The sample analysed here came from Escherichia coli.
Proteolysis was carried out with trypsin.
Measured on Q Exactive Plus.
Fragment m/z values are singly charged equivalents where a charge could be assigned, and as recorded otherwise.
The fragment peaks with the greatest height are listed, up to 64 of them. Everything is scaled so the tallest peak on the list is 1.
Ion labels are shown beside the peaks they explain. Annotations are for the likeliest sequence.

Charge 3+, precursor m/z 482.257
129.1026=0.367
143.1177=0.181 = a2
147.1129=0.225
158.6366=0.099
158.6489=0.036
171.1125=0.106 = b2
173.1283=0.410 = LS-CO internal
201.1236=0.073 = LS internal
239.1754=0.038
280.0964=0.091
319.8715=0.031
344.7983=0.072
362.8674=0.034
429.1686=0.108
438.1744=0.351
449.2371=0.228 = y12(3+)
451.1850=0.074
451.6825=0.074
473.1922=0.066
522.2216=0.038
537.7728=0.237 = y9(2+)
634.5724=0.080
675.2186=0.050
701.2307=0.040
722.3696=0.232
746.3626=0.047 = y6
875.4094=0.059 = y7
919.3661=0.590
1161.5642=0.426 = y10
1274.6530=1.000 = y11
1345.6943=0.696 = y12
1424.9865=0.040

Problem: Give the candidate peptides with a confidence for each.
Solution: VALSKAEGEKC(+57.02)PR (prob. 99%)